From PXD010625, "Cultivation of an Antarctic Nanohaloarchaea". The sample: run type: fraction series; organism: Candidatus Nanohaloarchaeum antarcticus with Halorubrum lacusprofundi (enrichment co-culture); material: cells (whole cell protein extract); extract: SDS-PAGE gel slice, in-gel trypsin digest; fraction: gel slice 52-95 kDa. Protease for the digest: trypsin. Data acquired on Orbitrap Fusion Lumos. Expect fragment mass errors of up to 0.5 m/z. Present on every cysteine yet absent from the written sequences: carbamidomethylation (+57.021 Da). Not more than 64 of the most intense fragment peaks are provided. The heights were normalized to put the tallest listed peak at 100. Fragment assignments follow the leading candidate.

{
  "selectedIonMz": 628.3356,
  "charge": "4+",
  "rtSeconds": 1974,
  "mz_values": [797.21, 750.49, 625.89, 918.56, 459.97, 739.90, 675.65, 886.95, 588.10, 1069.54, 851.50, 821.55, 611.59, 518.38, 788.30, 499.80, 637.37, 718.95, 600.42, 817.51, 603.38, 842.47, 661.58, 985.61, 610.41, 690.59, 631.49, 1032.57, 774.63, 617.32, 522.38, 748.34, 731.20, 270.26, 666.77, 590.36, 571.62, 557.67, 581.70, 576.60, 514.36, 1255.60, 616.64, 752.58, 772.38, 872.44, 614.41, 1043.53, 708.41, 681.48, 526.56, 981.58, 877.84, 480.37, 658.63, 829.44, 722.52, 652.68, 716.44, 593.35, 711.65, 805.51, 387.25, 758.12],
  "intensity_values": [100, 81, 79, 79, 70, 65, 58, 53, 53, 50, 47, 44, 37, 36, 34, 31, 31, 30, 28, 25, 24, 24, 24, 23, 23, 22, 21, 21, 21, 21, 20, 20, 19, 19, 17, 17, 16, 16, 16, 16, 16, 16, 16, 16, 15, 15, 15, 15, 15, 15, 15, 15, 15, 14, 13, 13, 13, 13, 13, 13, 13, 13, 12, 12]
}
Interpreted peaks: {"522.38": "y4", "637.37": "y5", "750.49": "y6", "821.55": "y7", "918.56": "y8", "459.97": "y8++", "1032.57": "y9", "270.26": "b2", "480.37": "b4", "722.52": "b6", "625.89": "b11++", "675.65": "b12++", "739.90": "b13++", "797.21": "b14++", "588.10": "b16+++", "590.36": "b10++ or b5-H2O", "666.77": "y12++ or b12-H2O++", "731.20": "y13++ or b13-H2O++"}
Assignment: RIPLKNNVDEAVENPALDFVEK 0.99
PTMs: none; Elemental formula: C111H180N30O36; Calculated mass: 2509.3177 Da; Mass error: -1.7 ppm; Backbone bonds with an ion: 11 of 21; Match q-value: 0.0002